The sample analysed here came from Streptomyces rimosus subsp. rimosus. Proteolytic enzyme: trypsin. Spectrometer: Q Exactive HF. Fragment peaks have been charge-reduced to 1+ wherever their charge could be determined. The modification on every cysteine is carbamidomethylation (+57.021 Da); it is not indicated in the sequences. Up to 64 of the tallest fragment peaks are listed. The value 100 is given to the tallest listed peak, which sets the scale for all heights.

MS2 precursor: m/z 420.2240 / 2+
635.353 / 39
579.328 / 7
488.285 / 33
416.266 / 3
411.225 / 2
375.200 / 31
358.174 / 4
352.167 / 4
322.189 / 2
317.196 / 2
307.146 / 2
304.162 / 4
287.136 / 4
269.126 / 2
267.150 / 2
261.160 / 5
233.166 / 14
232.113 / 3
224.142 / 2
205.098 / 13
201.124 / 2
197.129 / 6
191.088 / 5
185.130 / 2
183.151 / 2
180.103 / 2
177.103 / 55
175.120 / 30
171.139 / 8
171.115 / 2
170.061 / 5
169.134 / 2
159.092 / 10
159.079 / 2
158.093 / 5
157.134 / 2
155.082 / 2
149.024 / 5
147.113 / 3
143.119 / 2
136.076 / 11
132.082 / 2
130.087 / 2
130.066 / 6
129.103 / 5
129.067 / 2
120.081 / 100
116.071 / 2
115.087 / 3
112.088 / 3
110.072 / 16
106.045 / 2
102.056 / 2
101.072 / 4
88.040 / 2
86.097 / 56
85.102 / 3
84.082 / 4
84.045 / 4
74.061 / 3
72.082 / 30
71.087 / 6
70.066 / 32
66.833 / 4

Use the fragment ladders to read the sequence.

Given a precursor m/z of 420.2240 and a charge of 2+, the neutral mass equals 838.433 Da.

The y ladder begins at 19.018 (water plus a proton) and is read from the C-terminus:
y1 175.120: +156.102 = R
y2 304.162: +129.042 = E
y3 375.200: +71.038 = A
y4 488.285: +113.085 = L/I
y5 635.353: +147.068 = F
From the last y ion to the intact peptide (MH+): 204.09 = possibly F + G (order not shown)

b ladder, read from the N-terminal end, beginning with a proton (1.007):
b2 205.098: +204.091 = possibly F + G (order not shown)
b3 352.167: +147.069 = F

These singly charged ions give only part of the sequence: <204.091>FLAER. Mass does not tell L from I, so L stands for either.

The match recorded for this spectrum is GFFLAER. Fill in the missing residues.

204.091: GF, 204.090 by calculation
Peptide mass: 838.434 Da (calculated).

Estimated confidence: highly likely, 95%
Fragment matches: 120.081 -> Imm-F | 86.097 -> Imm-L/I | 177.103 -> a2 | 635.353 -> y5 | 488.285 -> y4 | 375.200 -> y3 | 175.120 -> y1 | 233.166 -> int(FL-CO) | 205.098 -> b2 | 261.160 -> int(FL) | 158.093 -> y1-NH3 | 304.162 -> y2 | 84.045 -> Imm-E-H2O | 358.174 -> y3-NH3 | 352.167 -> b3 | 287.136 -> y2-NH3 | 112.088 -> Imm-R-NH3 | 102.056 -> Imm-E | 411.225 -> precursor-H2O++ | 185.130 -> int(LA) | 157.134 -> int(LA-CO)